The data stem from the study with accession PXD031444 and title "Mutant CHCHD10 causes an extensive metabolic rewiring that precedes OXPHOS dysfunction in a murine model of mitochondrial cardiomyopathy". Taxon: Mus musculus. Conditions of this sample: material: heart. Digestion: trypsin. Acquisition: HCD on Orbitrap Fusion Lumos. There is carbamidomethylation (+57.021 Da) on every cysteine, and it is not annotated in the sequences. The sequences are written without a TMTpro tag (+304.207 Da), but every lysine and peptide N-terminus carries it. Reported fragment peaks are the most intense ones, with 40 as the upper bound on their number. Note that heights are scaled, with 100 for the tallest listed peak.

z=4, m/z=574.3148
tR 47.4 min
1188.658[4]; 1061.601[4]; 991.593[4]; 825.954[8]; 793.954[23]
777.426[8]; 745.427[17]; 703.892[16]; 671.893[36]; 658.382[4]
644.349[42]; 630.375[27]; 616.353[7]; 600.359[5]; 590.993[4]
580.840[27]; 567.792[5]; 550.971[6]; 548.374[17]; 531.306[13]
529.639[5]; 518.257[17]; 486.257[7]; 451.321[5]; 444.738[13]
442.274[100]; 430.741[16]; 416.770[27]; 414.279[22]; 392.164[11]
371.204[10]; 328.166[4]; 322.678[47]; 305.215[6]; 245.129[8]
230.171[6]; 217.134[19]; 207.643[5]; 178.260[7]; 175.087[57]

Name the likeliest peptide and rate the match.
{"HW[Oxidation]PFM[Oxidation]VVNDAGRPK": "strong"}

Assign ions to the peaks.
PF-CO internal	217.13
PF internal	245.13
whole tag	305.22
b2++	322.68
b3++	371.20
PFM[Oxidation] internal	392.16
a1	414.28
y5++	416.77
b1	442.27
b4++	444.74
y1	451.32
b5++	518.26
y7++	531.31
y2	548.37
y12+++	550.97
b6++	567.79
y8++	580.84
a2	616.35
y9++	630.38
b2	644.35
y10-CH4SO++	671.89
y10++	703.89
y11-CH4SO++	745.43
y11++	777.43
y12-CH4SO++	793.95
y12++	825.95
y7	1061.60

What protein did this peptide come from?
Heat shock cognate 71 kDa protein (Hspa8, P63017), residues 89 to 102.

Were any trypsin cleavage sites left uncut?
Count: 0.

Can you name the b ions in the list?
b1, b2, b3, b4, b5 and b6.